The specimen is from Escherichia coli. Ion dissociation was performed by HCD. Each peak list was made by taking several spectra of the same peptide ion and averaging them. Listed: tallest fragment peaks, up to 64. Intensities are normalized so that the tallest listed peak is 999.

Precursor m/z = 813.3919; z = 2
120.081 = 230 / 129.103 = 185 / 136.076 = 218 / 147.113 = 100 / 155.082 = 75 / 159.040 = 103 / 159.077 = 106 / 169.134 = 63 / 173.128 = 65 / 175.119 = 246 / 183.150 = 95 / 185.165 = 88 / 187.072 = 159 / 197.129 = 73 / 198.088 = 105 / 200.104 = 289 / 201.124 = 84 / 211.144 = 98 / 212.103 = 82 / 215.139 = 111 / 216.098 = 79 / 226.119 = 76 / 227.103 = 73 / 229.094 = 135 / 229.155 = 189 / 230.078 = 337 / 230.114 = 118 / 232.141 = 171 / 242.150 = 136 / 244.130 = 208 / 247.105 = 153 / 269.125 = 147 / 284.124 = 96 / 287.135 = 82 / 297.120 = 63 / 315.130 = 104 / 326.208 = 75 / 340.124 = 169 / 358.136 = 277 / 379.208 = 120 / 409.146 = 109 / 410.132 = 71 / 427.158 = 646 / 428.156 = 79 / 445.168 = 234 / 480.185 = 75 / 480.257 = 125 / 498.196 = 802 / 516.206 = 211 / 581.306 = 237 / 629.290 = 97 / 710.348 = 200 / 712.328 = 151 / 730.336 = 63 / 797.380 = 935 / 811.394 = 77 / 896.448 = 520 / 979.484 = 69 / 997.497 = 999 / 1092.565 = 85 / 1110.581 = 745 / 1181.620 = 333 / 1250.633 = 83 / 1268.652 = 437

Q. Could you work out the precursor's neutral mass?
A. 1624.769 Da, i.e. (m/z − 1.00728) × 2.

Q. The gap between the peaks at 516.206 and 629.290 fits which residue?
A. Gap 113.084: leucine or isoleucine (L/I), residue mass 113.084.

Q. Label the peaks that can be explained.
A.
175.119 y1 +R
232.141 y2 +G
379.208 y3 +F
480.257 y4 +T
581.306 y5 +T
710.348 y6 +E
797.380 y7 +S
896.448 y8 +V
997.497 y9 +T
1110.581 y10 +L
1181.620 y11 +A
1268.652 y12 +S
159.040 b1 +(carb)-D
230.078 b2 +A
358.136 b3 +Q
445.168 b4 +S
516.206 b5 +A
629.290 b6 +L
730.336 b7 +T
979.484 y9-18
1092.565 y10-18
1250.633 y12-18
340.124 b3-18
427.158 b4-18
498.196 b5-18
712.328 b7-18
811.394 b8-18
159.077 int(SA)
173.128 int(TV-28)
197.129 int(LT-18)
198.088 int(QS-18)
200.104 int(AQ)
201.124 int(TV)
215.139 int(LT)
216.098 int(QS)
269.125 int(AQS-18)
287.135 int(AQS)
120.081 Imm-F
428.156 b4-18+i

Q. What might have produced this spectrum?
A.
- (carb)-DAQSALTVSETTFGR (99%)

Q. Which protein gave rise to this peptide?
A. Large ribosomal subunit protein uL4 (rplD, P60723), residues 7 to 21.